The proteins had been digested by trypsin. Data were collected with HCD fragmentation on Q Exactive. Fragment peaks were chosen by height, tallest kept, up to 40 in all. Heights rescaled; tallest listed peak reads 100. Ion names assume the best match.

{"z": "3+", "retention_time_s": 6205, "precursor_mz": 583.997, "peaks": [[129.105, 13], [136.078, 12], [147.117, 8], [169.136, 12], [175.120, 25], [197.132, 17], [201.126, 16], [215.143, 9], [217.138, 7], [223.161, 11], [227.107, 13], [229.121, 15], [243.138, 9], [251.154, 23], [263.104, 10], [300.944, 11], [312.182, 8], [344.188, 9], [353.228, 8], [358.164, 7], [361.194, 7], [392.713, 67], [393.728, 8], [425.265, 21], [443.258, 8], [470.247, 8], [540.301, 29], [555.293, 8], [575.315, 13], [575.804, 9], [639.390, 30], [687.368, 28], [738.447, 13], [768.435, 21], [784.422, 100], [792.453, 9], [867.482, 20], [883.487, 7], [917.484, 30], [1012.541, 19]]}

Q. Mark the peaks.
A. y1 (175.120), y2 (312.182), y3 (425.265), y4 (540.301), y5 (687.368), y5^2 (344.188), y6 (784.422), y6^2 (392.713), y7 (883.487), y8 (1012.541), b2 (197.132), b6 (639.390), b7 (738.447), b8 (867.482), y13-18^2 (768.435), a2 (169.136), int. VT (201.126), int. TI (215.143), int. EV (229.121), int. IE (243.138), int. LH (251.154), int. FD (263.104), int. EVE (358.164), int. VTIE (443.258)

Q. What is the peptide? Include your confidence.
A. VPVTIEVEVPFDLHR
Confidence: 0.99

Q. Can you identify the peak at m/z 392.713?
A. The peak at m/z 392.713 is y6^2: the last 6 residues (PFDLHR), charge 2+.

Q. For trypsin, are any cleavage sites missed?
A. None were missed.

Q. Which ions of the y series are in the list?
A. y1, y2, y3, y4, y5, y6, y7 and y8.